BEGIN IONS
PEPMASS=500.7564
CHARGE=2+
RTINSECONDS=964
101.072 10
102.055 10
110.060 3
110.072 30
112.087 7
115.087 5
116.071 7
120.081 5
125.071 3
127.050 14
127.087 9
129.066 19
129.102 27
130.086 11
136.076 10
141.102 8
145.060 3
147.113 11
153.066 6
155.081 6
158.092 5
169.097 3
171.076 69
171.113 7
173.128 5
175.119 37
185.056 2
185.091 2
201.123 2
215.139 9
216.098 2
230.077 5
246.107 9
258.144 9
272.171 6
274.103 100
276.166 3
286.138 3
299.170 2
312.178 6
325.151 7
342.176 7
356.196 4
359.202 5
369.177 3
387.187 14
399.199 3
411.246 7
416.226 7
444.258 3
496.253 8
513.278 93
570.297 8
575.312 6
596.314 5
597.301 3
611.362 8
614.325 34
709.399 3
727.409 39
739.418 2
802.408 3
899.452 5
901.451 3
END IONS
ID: TD[+57.0215]ITPGPSR (85%); another sequence or form (15%)
Formula: C41H69N13O16 | Calculated monoisotopic mass: 999.4985 Da | Precursor error: -0.3 ppm | Backbone bonds with an ion: 7 of 8 | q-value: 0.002 | Protein: Basic helix-loop-helix ARNT-like protein 1 (BMAL1, O00327) | Residues: 230-238 | Observed mass: 999.498 Da | Order taken from the database: P7-S8
Fragment matches: 112.087: R-17 immonium, 127.087: int. PG-28, 155.081: int. PG, 158.092: y1-17, 175.119: y1, 185.091: int. PS, 215.139: int. IT, 246.107: a2, 258.144: int. D[+57.0215]I-28, 274.103: b2, 286.138: int. D[+57.0215]I, 342.176: y3-17, 359.202: y3, 369.177: b3-18, 387.187: b3, 399.199: y4-17, 416.226: y4, 496.253: y5-17, 513.278: y5, 596.314: y6-18, 597.301: y6-17, 614.325: y6, 709.399: y7-18, 727.409: y7, 899.452: y8

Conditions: Sample organism: Homo sapiens. Enzyme used for proteolysis: trypsin. Note that the data were acquired on Q Exactive with HCD fragmentation.